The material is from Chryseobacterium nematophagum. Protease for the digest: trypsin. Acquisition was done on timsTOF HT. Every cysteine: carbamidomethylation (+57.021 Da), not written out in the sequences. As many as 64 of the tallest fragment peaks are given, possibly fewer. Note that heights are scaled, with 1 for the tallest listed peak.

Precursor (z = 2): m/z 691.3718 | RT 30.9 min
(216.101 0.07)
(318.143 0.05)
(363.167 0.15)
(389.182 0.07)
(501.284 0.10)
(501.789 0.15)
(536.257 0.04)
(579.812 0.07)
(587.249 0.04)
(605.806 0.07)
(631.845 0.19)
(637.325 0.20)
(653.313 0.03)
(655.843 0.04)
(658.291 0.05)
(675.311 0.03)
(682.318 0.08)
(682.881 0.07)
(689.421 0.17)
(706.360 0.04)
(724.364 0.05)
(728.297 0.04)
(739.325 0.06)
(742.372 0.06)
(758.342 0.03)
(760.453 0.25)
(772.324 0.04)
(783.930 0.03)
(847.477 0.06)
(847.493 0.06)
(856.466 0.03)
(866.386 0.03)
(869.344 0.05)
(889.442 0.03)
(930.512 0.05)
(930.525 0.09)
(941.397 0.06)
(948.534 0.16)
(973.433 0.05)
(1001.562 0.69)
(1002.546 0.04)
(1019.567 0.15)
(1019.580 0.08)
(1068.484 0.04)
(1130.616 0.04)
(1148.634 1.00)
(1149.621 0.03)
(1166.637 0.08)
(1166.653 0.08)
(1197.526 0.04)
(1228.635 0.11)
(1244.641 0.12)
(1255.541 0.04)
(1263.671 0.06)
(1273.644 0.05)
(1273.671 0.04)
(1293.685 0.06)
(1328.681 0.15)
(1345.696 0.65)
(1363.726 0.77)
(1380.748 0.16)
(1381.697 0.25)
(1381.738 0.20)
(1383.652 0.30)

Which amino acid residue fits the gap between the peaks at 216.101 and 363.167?
Taking the difference yields 147.066, in agreement with phenylalanine (F), residue mass 147.068.

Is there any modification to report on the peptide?
None to report.

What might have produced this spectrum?
TNFATSANTTLLK
Estimated confidence: 0.99

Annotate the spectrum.
mz,ion
1148.63,y11-H2O+
1001.56,y10-H2O+
760.45,y7+
1381.74,p+
631.85,y12-H2O++
689.42,y6+
948.53,y9+
1019.57,y10+
363.17,b3+
501.28,y10-H2O++
930.53,y9-H2O+
1166.64,y11+
216.10,b2+
847.49,y8+
1263.67,y12-NH3+
1002.55,y10-NH3+
675.31,b7-H2O+
1149.62,y11-NH3+

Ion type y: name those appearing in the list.
y6, y7, y8, y9, y10 and y11.

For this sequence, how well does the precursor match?
The error is +3.0 ppm relative to the theoretical m/z of 691.3697.

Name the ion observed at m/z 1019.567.
The ion y10+ gives the peak at m/z 1019.567; it corresponds to the last 10 residues (ATSANTTLLK), charge 1+.